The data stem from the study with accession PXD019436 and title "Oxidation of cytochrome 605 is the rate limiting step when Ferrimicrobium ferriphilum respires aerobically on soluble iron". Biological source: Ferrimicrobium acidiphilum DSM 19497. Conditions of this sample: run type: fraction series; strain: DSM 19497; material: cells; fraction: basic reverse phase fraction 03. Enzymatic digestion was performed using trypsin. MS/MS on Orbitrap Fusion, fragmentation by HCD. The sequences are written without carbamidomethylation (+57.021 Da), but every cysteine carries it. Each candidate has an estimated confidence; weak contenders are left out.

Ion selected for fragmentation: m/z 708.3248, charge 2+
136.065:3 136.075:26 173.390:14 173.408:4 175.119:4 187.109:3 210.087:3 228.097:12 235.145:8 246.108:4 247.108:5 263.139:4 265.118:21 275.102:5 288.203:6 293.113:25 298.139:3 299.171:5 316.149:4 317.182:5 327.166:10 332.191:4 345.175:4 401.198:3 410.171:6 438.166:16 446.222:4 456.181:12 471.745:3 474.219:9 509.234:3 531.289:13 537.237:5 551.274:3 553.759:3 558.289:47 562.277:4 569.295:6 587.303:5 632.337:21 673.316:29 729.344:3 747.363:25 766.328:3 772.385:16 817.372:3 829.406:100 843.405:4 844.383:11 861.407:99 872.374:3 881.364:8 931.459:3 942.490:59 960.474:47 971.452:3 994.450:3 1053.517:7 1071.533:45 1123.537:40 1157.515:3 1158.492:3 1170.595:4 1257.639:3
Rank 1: EYYVNDTGGQ[Deamidated]IR
Probability: 95%
PTMs: deamidation on Q10
Precursor mass error: -1.0 ppm
Bond coverage: 8 of 11
Protein's organism: Ferrimicrobium acidiphilum
Fragment matches:
| m/z | ion |
|---|---|
| 175.119 | y1 |
| 288.203 | y2 |
| 531.289 | y5 |
| 632.337 | y6 |
| 747.363 | y7 |
| 861.407 | y8 |
| 960.474 | y9 |
| 1123.537 | y10 |
| 562.277 | y10 2+ |
| 293.113 | b2 |
| 456.181 | b3 |
| 844.383 | y8-NH3 |
| 553.759 | y10-NH3 2+ |
| 275.102 | b2-H2O |
| 438.166 | b3-H2O |
| 537.237 | b4-H2O |
| 265.118 | a2 |
| 235.145 | YV-CO internal |
| 263.139 | YV internal |
| 136.075 | Imm-Y |